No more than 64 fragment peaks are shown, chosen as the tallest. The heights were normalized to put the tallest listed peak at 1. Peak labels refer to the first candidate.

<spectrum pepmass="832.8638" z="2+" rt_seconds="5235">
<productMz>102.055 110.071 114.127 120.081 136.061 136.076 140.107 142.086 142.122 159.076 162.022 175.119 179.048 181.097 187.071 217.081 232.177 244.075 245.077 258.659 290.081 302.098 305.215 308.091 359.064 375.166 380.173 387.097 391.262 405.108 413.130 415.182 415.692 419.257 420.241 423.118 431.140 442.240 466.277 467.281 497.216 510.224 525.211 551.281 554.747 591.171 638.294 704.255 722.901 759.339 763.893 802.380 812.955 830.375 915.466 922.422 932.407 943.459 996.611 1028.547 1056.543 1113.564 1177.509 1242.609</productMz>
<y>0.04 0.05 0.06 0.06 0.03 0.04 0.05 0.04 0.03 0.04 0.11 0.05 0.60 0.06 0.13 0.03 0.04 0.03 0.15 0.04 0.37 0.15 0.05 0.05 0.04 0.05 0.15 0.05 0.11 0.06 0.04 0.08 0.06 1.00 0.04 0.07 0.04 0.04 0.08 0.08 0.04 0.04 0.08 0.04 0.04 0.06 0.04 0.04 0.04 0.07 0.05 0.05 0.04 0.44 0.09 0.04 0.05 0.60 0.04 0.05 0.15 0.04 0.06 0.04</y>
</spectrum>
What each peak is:
- y1 +C[Carbamidomethyl], 179.048
- y2 +E, 308.091
- y3 +D, 423.118
- b1 +[TMTpro]-N, 419.257
- b3 +PY[Phospho], 759.339
- b4 +A, 830.375
- b5 +L, 943.459
- b6 +L, 1056.543
- b7 +G, 1113.564
- b8 +E, 1242.609
- y2-H2O, 290.081
- y3-H2O, 405.108
- y5-H2O, 591.171
- y6-H2O, 704.255
- a1, 391.262
- a4, 802.380
- a5, 915.466
- a6, 1028.547
- int(GE-CO), 159.076
- int(GE), 187.071
- int(ED-CO), 217.081
- int(ED), 245.077
- int(GED), 302.098
- int(LGED), 415.182
- int(GEDE), 431.140
- int(PY[Phospho]AL), 525.211
- int(PY[Phospho]ALL), 638.294
- E immonium, 102.055
- Y immonium, 136.076
- cleaved tag, 305.215
Best candidate: [TMTpro]-NPY[Phospho]ALLGEDEC[Carbamidomethyl] [99%]
PTMs: a TMTpro tag on the N-terminus, phosphorylation on Y3 and carbamidomethylation on C11; Bond coverage: 9 of 10; Protein: Guanine nucleotide-binding protein-like 1 (GNL1, P36915); Protein positions: 597-607; Taxon: Homo sapiens; Order taken from the database: P2-Y3

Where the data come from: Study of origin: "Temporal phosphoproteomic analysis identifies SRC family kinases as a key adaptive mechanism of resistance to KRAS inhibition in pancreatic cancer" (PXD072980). The analysed material came from Homo sapiens. The sample: strain: SU.86.86; material: pancreatic cancer cells. The enzyme used for digestion was trypsin. For these measurements the instrument was Orbitrap Exploris 480 and fragmentation was done by HCD.